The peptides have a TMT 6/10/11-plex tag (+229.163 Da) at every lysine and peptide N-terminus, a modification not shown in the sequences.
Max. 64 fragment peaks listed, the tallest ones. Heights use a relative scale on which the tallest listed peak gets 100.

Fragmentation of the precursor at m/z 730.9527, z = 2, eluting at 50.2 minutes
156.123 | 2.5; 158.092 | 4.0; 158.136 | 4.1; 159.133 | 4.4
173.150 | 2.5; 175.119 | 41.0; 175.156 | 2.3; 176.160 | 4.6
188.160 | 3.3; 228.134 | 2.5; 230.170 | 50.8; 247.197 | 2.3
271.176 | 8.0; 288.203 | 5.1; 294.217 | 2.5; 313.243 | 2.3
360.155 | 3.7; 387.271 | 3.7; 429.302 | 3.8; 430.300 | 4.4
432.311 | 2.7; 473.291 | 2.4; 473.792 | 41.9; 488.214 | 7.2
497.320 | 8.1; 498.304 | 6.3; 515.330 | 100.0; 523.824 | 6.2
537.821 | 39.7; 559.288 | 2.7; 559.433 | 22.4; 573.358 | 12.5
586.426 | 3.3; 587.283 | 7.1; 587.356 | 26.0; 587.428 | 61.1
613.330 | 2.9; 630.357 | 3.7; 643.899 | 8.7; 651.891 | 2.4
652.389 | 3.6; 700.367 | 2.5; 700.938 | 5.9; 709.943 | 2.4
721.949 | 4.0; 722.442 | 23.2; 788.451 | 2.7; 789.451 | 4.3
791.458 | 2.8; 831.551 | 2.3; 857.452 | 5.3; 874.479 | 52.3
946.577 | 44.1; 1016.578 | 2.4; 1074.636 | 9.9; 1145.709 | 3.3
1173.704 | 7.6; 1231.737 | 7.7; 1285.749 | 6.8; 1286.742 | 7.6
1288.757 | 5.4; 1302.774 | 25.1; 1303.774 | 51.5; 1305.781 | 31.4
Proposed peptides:
- KPFDQVIR	99%
Formula: C62[13C]8H115N15[15N]2O16 | Theoretical neutral mass: 1459.8917 Da | Error: -0.6 ppm | Bond coverage: 6 of 7 | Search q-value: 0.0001 | Protein: alanine transaminase (Alat, Q9VYD9) | Location: 138-145 | Precursor neutral mass: 1459.891 Da | Stretches of unproven order: P2-F3
Peak labels: y1-NH3 158.09; y1 175.12; int(QV) 228.13; cleaved tag 230.17; y2-NH3 271.18; y2 288.20; int(PFD) 360.16; y3 387.27; b4++ 473.79; int(PFDQ) 488.21; y4-H2O 497.32; y4-NH3 498.30; y4 515.33; b5++ 537.82; a1 559.43; int(PFDQV) 587.28; b6++ 587.36; b1 587.43; y5-NH3 613.33; y5 630.36; b7++ 643.90; int(PFDQVI) 700.37; precursor-H2O++ 721.95; precursor-NH3++ 722.44; b3 831.55; y7-NH3 857.45; y7 874.48; b4 946.58; b5 1074.64; a6 1145.71; b6 1173.70

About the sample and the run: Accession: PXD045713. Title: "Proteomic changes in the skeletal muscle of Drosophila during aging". Organism(s): Drosophila melanogaster. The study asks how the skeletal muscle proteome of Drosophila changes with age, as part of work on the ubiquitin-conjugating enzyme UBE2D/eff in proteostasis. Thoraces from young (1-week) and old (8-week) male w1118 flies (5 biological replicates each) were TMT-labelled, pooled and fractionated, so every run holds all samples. Recorded for this sample: run type: fraction series; strain: w1118; material: thorax (skeletal muscle), male; mixed conditions: age 1 week and 8 weeks; fraction: 6. Digestion was done with trypsin. The peptide ions were fragmented by HCD; the mass spectrometer was Orbitrap Fusion.